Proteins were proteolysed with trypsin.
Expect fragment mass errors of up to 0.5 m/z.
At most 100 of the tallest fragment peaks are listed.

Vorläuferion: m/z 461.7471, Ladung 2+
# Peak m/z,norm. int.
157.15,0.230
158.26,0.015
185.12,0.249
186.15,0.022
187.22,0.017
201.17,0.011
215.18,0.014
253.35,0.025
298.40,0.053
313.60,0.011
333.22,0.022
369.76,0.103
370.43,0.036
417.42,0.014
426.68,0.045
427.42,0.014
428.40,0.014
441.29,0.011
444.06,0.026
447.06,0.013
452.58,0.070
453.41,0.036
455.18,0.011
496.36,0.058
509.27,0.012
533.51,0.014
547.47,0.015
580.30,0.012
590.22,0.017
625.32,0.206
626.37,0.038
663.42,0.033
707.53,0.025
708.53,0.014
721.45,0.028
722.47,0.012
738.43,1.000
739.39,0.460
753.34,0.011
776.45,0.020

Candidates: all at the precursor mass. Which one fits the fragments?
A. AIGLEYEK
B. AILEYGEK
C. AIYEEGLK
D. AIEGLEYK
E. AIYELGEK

B (AILEYGEK). Matched b and y fragment ions: 5 for A, 12 for B, 6 for C, 5 for D and 7 for E.

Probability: 0.99
Ions assigned: 157.15 a2, 185.12 b2, 298.40 b3, 333.22 y3, 369.76 y6++, 496.36 y4, 625.32 y5, 626.37 y5 M+1, 721.45 y6-NH3, 722.47 y6-NH3 M+1, 738.43 y6, 739.39 y6 M+1, 776.45 b7